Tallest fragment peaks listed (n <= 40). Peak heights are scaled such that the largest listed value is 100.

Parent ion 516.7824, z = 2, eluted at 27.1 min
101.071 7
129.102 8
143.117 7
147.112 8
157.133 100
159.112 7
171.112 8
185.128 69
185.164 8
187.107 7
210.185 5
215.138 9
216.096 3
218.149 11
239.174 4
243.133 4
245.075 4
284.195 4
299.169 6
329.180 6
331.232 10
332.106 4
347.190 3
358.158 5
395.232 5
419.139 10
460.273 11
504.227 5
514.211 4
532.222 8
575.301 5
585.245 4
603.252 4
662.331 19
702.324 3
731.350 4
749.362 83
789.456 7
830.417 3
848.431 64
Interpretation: ALVSSDELAK
Probability correct: 99%
Elemental formula: C44H77N11O17
Monoisotopic mass: 1031.5499 Da
Mass error: +0.3 ppm
Intensity explained: 83%
Bond coverage: 8 of 9
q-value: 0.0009
Protein match: Spectrin alpha chain, non-erythrocytic 1-like (LOC116308157, A0A6P8J9G7)
Protein positions: 1307-1316
Neutral mass: 1031.550 Da
Peak labels:
101.071 7 unassigned
129.102 8 y1-H2O
143.117 7 unassigned
147.112 8 y1
157.133 100 a2
159.112 7 int. VS-CO
171.112 8 unassigned
185.128 69 b2
185.164 8 unassigned
187.107 7 int. VS
210.185 5 unassigned
215.138 9 int. EL-CO
216.096 3 unassigned
218.149 11 y2
239.174 4 unassigned
243.133 4 int. EL
245.075 4 int. DE
284.195 4 b3
299.169 6 unassigned
329.180 6 unassigned
331.232 10 y3
332.106 4 int. SDE
347.190 3 unassigned
358.158 5 int. DEL
395.232 5 unassigned
419.139 10 int. SSDE
460.273 11 y4
504.227 5 unassigned
514.211 4 unassigned
532.222 8 unassigned
575.301 5 y5
585.245 4 unassigned
603.252 4 unassigned
662.331 19 y6
702.324 3 b7
731.350 4 y7-H2O
749.362 83 y7
789.456 7 unassigned
830.417 3 y8-H2O
848.431 64 y8

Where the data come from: The biological source of the sample is Actinia fragacea. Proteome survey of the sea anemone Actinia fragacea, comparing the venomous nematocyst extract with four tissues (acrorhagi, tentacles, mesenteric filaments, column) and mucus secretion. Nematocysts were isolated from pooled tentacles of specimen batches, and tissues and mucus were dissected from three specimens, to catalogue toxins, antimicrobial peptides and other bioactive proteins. Recorded for this sample: extract: SDT buffer protein extract, trypsin digest. Proteins were subjected to digestion with trypsin. The data come from Q Exactive HF.